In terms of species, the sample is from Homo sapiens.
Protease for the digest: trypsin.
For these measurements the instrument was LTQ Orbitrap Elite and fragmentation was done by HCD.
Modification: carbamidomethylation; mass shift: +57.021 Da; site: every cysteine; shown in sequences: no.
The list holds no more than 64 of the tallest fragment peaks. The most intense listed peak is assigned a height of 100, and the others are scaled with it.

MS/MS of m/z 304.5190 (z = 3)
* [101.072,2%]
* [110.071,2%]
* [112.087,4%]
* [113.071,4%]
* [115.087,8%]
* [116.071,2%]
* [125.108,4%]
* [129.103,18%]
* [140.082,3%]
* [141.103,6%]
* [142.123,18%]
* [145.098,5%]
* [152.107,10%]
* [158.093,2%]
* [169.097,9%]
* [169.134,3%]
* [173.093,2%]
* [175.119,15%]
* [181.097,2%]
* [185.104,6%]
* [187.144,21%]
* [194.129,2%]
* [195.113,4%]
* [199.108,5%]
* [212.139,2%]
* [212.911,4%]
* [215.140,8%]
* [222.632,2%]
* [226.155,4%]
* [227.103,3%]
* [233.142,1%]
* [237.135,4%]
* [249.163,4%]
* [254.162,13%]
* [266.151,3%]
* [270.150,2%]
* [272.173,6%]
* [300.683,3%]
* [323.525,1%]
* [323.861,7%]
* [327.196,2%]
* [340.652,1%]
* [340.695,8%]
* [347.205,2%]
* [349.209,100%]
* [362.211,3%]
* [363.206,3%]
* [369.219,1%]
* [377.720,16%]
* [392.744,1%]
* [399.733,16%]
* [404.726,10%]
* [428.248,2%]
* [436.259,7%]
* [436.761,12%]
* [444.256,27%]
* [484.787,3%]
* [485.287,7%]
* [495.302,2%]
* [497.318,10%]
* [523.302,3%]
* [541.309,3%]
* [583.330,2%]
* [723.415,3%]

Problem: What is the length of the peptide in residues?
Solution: 8 residues.

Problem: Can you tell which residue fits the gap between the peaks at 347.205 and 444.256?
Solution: The step is 97.051; proline (P) has residue mass 97.053 and matches it.

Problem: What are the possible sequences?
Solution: LTPRPATR (very strong, 99%)

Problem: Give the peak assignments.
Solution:
112.087,imm R-NH3
141.103,int(PA-CO)
145.098,int(AT-CO)
158.093,y1-NH3
169.097,int(PA)
173.093,int(AT)
175.119,y1
181.097,int(TP-H2O)
187.144,a2
199.108,int(TP)
215.140,b2
222.632,y4++
233.142,y6+++
254.162,int(PR)
300.683,y5++
340.695,y6-NH3++
347.205,y3
349.209,y6++
369.219,b7++
399.733,y7++
444.256,y4
523.302,int(PRPAT)
583.330,y5-NH3